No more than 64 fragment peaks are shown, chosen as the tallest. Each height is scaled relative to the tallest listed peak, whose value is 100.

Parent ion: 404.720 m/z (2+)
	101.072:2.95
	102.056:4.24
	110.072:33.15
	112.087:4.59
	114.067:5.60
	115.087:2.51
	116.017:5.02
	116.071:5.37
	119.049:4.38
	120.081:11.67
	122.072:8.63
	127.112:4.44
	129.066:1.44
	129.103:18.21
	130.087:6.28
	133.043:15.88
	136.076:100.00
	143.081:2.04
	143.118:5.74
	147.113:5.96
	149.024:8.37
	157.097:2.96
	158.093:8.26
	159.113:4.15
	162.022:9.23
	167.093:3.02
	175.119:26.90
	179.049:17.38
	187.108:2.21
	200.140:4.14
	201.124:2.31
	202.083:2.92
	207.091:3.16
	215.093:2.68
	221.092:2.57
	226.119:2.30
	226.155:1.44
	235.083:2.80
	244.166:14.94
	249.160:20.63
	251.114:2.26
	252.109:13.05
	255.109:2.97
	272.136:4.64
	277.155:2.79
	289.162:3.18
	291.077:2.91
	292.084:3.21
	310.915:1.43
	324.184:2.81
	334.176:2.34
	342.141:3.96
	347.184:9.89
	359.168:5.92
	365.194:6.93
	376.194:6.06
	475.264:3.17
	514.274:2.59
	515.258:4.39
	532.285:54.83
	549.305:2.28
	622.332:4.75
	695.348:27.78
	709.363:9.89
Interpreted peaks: 112.087 is immonium R-NH3 | 129.103 is int GV-CO | 136.076 is immonium Y | 157.097 is int GV | 158.093 is y1-NH3 | 159.113 is int VS-CO | 175.119 is y1 | 187.108 is int VS | 202.083 is int SN | 221.092 is int YG | 249.160 is a2 | 272.136 is y2-NH3 | 277.155 is b2 | 289.162 is y2 | 334.176 is b3 | 359.168 is y3-NH3 | 376.194 is y3 | 475.264 is y4 | 514.274 is y5-H2O | 515.258 is y5-NH3 | 532.285 is y5 | 695.348 is y6
Top hit: IYGVSNR (prob. 99%)
Modifications: none
Chemical formula: C35H57N11O11
Explained intensity: 54%
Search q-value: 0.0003
Protein match: Ig-like domain-containing protein (Igkvl10, A0A8I6AK51)
Location: 130-136
Measured neutral mass: 807.425 Da

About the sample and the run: Biological source: Rattus norvegicus. Recorded for this sample: method: nanoLC-MS/MS, data-dependent acquisition, label-free. Protease: trypsin.